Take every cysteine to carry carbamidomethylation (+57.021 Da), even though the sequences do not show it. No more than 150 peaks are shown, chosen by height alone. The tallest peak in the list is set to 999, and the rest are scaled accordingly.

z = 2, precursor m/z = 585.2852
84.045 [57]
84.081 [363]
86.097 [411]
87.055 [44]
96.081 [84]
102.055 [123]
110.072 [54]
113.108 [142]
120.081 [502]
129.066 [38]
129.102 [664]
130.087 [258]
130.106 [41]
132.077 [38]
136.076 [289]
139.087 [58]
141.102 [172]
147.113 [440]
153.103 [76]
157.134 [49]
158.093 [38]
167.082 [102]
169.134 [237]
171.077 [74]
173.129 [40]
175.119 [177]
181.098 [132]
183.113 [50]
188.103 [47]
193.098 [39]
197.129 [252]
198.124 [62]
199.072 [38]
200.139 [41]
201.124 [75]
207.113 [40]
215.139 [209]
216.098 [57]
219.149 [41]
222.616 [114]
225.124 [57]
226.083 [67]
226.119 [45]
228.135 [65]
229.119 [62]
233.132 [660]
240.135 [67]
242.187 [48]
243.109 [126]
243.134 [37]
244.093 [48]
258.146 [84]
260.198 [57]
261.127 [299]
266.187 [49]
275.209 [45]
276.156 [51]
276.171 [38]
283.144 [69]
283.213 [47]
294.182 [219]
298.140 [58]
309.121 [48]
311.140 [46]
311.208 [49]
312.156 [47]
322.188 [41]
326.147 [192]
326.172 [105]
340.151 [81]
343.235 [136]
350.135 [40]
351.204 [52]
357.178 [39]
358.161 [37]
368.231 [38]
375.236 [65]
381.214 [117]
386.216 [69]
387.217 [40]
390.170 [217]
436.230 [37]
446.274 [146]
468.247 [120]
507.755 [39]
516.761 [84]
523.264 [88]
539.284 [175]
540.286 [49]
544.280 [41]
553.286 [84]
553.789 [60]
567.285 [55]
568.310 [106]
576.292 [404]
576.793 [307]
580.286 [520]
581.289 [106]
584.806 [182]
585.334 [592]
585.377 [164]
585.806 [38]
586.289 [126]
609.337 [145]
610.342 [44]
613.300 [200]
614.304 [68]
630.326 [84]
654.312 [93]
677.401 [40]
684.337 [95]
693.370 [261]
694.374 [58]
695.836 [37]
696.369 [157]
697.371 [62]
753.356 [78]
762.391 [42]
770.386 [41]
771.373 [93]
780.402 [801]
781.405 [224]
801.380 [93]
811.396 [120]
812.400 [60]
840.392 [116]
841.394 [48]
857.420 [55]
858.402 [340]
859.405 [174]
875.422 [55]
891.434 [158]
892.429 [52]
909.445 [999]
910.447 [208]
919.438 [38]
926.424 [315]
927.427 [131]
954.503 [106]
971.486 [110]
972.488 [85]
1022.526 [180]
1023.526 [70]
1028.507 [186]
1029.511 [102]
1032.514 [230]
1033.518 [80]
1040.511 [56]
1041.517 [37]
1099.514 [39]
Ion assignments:
  175.119 y1 +R
  322.188 y2 +F
  436.230 y3 +N
  523.264 y4 +S
  580.286 y5 +G
  693.370 y6 +L
  780.402 y7 +S
  909.445 y8 +E
  1022.526 y9 +L
  261.127 b2 +M(ox)L
  390.170 b3 +E
  158.093 y1-NH3
  762.391 y7-H2O
  891.434 y8-H2O
  197.129 b2-CH4SO
  326.172 b3-CH4SO
  233.132 a2
  553.286 precursor-CH4SO^2
  240.135 internal SLG-H2O
  258.146 internal SLG
  84.045 imm. E-H2O
  86.097 imm. L/I
  87.055 imm. N
  102.055 imm. E
  120.081 imm. F
  553.789 precursor-CH4SO^2+i
  581.289 y5+i
  694.374 y6+i
  781.405 y7+i
  892.429 y8-H2O+i
  910.447 y8+i
  1023.526 y9+i
Candidates: {"M(ox)LESLGSNFR": "99%"}
PTMs: oxidation on M1 | Formula: C49H80N14O17S | Mass error: +1.0 ppm | Share of listed intensity explained: 35% | Backbone bonds with an ion: 9 of 9 | Observed mass: 1168.556 Da | Residues the ladder does not order: none

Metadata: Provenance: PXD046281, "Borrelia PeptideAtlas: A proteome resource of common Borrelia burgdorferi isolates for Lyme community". The specimen is from Borreliella burgdorferi. Sample conditions: run type: fraction series; strain: B31-5A4; extract: total proteome, high pH reversed-phase fractionation; fraction: fraction 6.